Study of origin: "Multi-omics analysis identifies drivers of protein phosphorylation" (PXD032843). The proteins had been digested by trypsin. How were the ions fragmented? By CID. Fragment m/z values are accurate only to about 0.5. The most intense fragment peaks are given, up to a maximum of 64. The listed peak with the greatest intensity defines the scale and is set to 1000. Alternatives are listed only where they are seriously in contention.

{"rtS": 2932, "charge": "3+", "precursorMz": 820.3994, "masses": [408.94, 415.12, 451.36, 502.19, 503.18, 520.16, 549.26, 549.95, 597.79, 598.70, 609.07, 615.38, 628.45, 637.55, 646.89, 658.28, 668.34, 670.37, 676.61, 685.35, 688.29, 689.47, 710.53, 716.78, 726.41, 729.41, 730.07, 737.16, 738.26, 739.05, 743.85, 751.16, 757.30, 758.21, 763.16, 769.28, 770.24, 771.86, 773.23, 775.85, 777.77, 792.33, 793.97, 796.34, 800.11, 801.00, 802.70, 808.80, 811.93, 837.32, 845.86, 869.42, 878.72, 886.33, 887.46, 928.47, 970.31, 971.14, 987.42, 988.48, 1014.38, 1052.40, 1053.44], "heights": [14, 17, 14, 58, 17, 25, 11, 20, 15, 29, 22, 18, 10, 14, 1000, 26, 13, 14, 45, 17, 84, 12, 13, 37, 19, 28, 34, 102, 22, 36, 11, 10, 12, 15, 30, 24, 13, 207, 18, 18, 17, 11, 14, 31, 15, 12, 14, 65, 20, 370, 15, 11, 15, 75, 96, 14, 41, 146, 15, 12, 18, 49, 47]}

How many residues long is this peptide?
Its length is 20 residues.

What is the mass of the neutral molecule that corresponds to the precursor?
It is 2458.176 Da, since (m/z − 1.00728) × 3 gives that value.

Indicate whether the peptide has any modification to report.
Yes; acetylation on the N-terminus, phosphorylation on T11 and a TMTpro tag on K20.

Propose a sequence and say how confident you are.
(ac)-SSDTSPAVVTT(ph)PPPPSMPHK(tmtpro) (95%)

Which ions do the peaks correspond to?
502.19: b5-H2O
503.18: b5-H2O isotope
520.16: b5
688.29: b7
689.47: b7 isotope
737.16: y10²⁺
769.28: b8-H2O
770.24: b8-H2O isotope
771.86: y19-NH3³⁺ or y19-H2O³⁺
837.32: y12²⁺
887.46: b18-H3PO4²⁺

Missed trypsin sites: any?
Missed sites: 0.

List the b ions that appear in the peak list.
b5 and b7.

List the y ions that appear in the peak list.
y10 and y12.